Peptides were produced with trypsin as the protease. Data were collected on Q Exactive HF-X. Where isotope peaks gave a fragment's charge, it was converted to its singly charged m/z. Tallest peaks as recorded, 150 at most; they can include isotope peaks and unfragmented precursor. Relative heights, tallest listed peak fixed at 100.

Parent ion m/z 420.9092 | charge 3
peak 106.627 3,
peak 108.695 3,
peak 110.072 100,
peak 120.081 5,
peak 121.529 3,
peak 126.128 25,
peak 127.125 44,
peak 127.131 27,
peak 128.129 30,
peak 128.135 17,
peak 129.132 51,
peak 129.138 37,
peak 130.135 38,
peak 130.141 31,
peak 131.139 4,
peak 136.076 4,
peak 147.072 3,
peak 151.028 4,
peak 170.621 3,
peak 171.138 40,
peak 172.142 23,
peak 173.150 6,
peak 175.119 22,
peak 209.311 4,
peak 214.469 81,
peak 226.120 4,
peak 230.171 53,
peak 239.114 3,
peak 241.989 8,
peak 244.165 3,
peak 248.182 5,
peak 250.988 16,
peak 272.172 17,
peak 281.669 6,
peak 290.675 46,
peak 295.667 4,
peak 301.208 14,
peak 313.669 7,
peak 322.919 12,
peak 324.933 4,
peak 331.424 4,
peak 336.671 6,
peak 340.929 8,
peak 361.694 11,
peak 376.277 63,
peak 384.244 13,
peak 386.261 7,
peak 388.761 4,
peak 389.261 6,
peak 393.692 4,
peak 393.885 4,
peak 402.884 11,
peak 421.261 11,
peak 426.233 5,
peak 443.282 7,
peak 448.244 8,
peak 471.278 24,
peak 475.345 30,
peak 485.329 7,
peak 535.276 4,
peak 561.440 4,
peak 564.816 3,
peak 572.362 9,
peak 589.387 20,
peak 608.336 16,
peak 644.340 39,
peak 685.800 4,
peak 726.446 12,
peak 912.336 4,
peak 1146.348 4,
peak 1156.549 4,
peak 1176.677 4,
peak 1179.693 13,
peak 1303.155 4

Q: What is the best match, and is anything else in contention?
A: (tmt)-AM(ox)SHNVK(tmt) (confidence 99%)

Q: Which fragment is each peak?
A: [(110.07, "imm. H"), (126.13, "reporter ion"), (127.13, "reporter ion"), (127.13, "reporter ion"), (128.13, "reporter ion"), (128.14, "reporter ion"), (129.13, "reporter ion"), (129.14, "reporter ion"), (130.14, "reporter ion"), (130.14, "reporter ion"), (131.14, "reporter ion"), (230.17, "intact tag"), (301.21, "b_1"), (336.67, "b_4²⁺"), (376.28, "y_1"), (384.24, "b_2-CH4SO"), (393.69, "b_5²⁺"), (448.24, "b_2"), (471.28, "b_3-CH4SO"), (475.35, "y_2"), (535.28, "b_3"), (572.36, "y_3-NH3"), (589.39, "y_3"), (608.34, "b_4-CH4SO"), (726.45, "y_4")]

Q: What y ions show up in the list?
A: y1, y2, y3 and y4.

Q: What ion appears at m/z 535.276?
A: The ion at m/z 535.276 is b_3, corresponding to the first 3 residues (AMS), charge 1+.

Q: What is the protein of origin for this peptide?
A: Ribonucleases P/MRP protein subunit POP1 (POP1, Q99575), residues 143 to 149.

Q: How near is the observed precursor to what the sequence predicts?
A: Expected m/z 420.9093; deviation -0.3 ppm.